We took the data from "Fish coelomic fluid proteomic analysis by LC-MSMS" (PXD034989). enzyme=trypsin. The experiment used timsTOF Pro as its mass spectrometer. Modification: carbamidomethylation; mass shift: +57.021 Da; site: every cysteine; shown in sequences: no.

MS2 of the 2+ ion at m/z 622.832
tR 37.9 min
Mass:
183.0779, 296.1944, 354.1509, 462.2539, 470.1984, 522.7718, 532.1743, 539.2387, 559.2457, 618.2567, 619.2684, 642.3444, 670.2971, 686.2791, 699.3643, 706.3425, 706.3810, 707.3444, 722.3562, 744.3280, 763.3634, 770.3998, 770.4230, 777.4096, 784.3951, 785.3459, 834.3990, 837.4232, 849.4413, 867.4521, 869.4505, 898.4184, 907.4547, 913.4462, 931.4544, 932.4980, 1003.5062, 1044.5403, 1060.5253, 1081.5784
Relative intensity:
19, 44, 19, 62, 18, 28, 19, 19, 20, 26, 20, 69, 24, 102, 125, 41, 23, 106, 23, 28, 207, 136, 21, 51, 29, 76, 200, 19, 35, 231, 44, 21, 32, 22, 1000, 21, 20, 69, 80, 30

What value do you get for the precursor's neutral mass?
In daltons, 1243.649, from (m/z − 1.00728) × 2.

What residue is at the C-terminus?
Lysine, symbol K.

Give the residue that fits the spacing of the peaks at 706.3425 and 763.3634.
Difference 57.0209, in line with glycine (G) (residue mass 57.0215).

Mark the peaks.
462.2539,y4
706.3425,y6
763.3634,y7
834.3990,y8
931.4544,y9
1044.5403,y10
522.7718,y10^2
642.3444,y6-64
699.3643,y7-64
770.3998,y8-64
867.4521,y9-64
913.4462,y9-18
296.1944,b3-18

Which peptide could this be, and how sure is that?
VTLPAGPM(+15.99)SEVK
Assignment confidence: high